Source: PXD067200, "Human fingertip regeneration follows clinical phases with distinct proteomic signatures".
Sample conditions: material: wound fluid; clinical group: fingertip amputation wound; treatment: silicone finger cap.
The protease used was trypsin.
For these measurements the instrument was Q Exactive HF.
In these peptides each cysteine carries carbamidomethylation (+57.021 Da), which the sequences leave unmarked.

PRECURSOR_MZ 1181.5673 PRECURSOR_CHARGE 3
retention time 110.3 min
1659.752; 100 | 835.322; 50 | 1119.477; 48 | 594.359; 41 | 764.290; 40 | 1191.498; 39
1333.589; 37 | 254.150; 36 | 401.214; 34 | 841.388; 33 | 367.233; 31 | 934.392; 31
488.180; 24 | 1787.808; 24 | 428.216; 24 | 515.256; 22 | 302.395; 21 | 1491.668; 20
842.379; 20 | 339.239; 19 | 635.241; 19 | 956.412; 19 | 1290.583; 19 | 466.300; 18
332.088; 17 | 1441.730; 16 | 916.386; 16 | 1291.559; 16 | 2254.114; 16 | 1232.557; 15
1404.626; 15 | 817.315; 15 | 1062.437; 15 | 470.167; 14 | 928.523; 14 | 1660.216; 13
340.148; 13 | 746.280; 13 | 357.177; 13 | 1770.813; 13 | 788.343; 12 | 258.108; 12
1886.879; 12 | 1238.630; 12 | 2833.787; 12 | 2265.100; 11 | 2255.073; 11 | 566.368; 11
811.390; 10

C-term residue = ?
R, arginine.

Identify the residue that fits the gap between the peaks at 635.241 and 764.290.
With a residue mass of 129.043, glutamate (E) matches the gap of 129.049.

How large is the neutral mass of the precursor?
By the relation M = (m/z − 1.00728) × 3, M is 3541.680 Da.

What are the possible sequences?
[+42.0106]-ECVGFEAVQEVPVGLVQPASATLYDYYNPER (90%)

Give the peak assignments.
1659.752: y14, 835.322: b7, 1119.477: y8, 594.359: internal PVGLVQ, 764.290: b6, 1191.498: b10, 1333.589: y10, 254.150: internal PVG, 401.214: y3, 841.388: y6, 367.233: internal PVGL, 934.392: b8, 488.180: b4, 1787.808: y15, 515.256: y4, 1491.668: y12, 635.241: b5, 956.412: y7, 1290.583: b11, 466.300: internal PVGLV, 332.088: b2, 916.386: b8-H2O, 1232.557: y9, 1404.626: y11, 817.315: b7-H2O, 1062.437: b9, 470.167: b4-H2O, 746.280: b6-H2O, 357.177: internal VQE, 1770.813: y15-NH3, 258.108: internal QE, 1886.879: y16

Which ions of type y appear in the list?
y3, y4, y6, y7, y8, y9, y10, y11, y12, y14, y15 and y16.

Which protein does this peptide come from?
Complement C4-A (C4A, P0C0L4), residues 1534 to 1564; number of other genes with the same peptide: 1.